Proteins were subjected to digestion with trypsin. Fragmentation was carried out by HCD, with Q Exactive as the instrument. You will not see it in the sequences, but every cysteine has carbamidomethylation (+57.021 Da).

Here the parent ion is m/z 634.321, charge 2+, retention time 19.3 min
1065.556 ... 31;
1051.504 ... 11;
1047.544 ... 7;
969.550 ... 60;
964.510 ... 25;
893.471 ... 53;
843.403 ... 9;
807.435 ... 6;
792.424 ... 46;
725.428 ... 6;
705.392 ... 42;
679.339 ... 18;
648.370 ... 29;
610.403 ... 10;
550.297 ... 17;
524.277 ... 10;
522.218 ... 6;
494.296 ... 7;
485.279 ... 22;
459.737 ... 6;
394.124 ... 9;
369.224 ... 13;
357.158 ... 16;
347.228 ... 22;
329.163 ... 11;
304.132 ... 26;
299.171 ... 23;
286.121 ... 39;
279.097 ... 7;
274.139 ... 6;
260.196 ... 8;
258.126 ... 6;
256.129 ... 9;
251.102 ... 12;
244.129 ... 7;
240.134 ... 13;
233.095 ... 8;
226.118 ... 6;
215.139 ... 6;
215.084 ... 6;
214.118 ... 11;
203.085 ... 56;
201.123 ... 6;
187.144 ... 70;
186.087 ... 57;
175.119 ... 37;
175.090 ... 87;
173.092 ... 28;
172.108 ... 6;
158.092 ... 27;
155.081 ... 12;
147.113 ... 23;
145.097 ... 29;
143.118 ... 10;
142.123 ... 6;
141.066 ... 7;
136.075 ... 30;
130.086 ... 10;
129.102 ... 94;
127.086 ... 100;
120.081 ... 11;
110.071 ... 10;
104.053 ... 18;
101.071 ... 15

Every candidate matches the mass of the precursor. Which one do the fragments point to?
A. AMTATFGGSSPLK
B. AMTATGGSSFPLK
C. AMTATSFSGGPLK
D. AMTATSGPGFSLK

The answer is D.

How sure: very high, 99%
Identified fragments: immonium M = 104.053 | immonium F = 120.081 | y1-H2O = 129.102 | y1-NH3 = 130.086 | y1 = 147.113 | a2 = 175.090 | b2 = 203.085 | int. TAT-H2O = 256.129 | y2 = 260.196 | int. TAT = 274.139 | b3-H2O = 286.121 | b3 = 304.132 | y3 = 347.228 | b4-H2O = 357.158 | y4 = 494.296 | y11-H2O++ = 524.277 | y6 = 648.370 | y7 = 705.392 | y8 = 792.424 | y9 = 893.471 | y10 = 964.510 | y11-H2O = 1047.544 | y11 = 1065.556
Further peaks fit a co-eluting peptide: NAIPFDKLPPR [z=2] - y1 = 175.119 | b2 = 186.087 | b3 = 299.171 | y3 = 369.224 | y5 = 610.403 | y6 = 725.428 | y8 = 969.550